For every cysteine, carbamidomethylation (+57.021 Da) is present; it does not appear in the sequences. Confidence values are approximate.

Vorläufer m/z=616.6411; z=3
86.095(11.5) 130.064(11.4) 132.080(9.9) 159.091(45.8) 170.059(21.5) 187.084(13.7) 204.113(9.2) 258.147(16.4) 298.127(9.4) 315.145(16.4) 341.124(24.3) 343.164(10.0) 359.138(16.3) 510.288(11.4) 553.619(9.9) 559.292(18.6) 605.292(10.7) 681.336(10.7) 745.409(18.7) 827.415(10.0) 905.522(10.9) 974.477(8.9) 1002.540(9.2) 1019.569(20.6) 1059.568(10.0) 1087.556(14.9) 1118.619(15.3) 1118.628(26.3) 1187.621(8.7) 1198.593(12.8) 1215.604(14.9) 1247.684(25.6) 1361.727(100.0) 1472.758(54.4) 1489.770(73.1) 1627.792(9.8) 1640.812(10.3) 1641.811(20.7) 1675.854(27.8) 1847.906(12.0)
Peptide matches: {"GDWQNEVNVRDFIQK": "99%"}
Mods: none | Molecular formula: C81H122N24O26 | Matched intensity: 67% | Bond coverage: 7 of 14 | Protein: Formate acetyltransferase 1 (pflB, P09373) | Location: 18-32 | Measured neutral mass: 1846.901 Da
Explained peaks: 86.10 [L/I immonium]; 159.09 [W immonium]; 258.15 [y2-NH3]; 315.15 [int. WQ]; 341.12 [b3-H2O]; 343.16 [int. NEV]; 359.14 [b3]; 510.29 [y8^2]; 559.29 [y13^3]; 905.52 [y7]; 1002.54 [y8-NH3]; 1019.57 [y8]; 1118.63 [y9]; 1247.68 [y10]; 1361.73 [y11]; 1472.76 [y12-NH3]; 1489.77 [y12]; 1675.85 [y13]; 1847.91 [precursor]

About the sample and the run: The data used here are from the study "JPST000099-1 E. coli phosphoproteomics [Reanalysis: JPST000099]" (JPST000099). Sampled organism(s): Escherichia coli. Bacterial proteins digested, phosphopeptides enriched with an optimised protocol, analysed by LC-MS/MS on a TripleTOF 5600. Experimental condition: extract: phosphopeptide enrichment. Proteolytic enzyme: trypsin. Instrument used: TripleTOF 5600.